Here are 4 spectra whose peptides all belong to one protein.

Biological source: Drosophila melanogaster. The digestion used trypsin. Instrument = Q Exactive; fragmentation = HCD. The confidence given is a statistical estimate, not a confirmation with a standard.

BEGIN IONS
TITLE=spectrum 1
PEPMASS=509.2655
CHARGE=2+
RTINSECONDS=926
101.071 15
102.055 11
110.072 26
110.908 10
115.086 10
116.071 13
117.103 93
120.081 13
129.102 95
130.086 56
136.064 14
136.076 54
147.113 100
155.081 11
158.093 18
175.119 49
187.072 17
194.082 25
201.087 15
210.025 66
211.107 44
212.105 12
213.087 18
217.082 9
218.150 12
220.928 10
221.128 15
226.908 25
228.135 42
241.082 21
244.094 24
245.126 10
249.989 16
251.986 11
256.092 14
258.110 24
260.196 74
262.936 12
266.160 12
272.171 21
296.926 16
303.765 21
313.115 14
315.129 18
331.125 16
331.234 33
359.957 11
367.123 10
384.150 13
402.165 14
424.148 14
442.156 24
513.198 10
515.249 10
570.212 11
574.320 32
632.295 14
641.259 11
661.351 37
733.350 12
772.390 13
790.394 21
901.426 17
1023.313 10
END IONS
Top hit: VQESGGEALK 99%
Peak assignments: imm. Q at 101.071; imm. E at 102.055; y1-H2O at 129.102; y1-NH3 at 130.086; y1 at 147.113; b2-NH3 at 211.107; b2 at 228.135; int GGE at 244.094; int GEA at 258.110; y2 at 260.196; int GGEA at 315.129; int ESGG at 331.125; y3 at 331.234; int QESG at 402.165; y6 at 574.320; y7 at 661.351; y8-H2O at 772.390; y8 at 790.394; y9-NH3 at 901.426

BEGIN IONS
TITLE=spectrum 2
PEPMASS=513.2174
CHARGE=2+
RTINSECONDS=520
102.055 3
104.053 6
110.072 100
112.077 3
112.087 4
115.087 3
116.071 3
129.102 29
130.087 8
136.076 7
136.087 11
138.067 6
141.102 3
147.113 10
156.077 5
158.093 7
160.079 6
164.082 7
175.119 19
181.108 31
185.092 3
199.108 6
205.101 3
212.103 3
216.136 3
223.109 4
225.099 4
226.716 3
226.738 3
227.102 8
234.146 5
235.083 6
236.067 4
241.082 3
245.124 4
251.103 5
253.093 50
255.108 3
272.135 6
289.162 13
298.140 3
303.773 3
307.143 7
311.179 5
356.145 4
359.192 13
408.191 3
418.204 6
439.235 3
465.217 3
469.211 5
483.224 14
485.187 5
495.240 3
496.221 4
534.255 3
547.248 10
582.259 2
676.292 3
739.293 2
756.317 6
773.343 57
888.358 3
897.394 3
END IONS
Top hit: HDPEEENR 99%
Peak assignments: imm. E at 102.055; imm. H at 110.072; imm. R-NH3 at 112.087; y1-NH3 at 158.093; y1 at 175.119; int PE-CO at 199.108; a2 at 225.099; int PE at 227.102; b2-H2O at 235.083; b2 at 253.093; y2-NH3 at 272.135; y2 at 289.162; int PEE at 356.145; y3 at 418.204; int PEEE at 485.187; y4 at 547.248; y5 at 676.292; y6-NH3 at 756.317; y6 at 773.343

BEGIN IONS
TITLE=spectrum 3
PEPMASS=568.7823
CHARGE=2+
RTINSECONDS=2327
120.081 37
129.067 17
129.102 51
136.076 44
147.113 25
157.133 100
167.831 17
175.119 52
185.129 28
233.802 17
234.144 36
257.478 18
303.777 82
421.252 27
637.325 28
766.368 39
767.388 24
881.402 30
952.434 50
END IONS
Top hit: ALADESEFVR 99%
Peak assignments: imm. F at 120.081; a2 at 157.133; y1 at 175.119; b2 at 185.129; y3 at 421.252; y5 at 637.325; y6 at 766.368; y7 at 881.402; y8 at 952.434

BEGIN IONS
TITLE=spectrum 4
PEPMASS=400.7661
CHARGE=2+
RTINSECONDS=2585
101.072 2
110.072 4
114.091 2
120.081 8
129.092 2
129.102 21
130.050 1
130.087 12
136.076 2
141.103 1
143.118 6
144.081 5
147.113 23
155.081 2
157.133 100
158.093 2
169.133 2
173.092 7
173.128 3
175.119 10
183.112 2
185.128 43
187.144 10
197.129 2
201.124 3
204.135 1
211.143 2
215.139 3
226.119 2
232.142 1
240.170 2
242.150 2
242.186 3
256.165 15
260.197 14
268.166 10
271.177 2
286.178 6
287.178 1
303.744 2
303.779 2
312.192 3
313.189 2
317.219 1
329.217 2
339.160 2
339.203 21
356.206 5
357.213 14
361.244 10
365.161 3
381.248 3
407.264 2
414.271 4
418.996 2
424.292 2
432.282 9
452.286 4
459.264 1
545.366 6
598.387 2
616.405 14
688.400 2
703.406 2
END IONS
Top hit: AIALATIK 99%
Peak assignments: y1-H2O at 129.102; y1-NH3 at 130.087; y1 at 147.113; int AT-H2O at 155.081; a2 at 157.133; int AT at 173.092; b2 at 185.128; int TI-CO at 187.144; int TI-H2O at 197.129; int TI at 215.139; y2-H2O at 242.186; b3 at 256.165; y2 at 260.197; int LAT-H2O at 268.166; int LAT at 286.178; int ALAT at 357.213; y3 at 361.244; y4-H2O at 414.271; y4 at 432.282; y5 at 545.366; y6-H2O at 598.387; y6 at 616.405

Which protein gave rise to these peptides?
Lethal (3) 80Fj, isoform A (l(3)80Fj, Q7PLL6).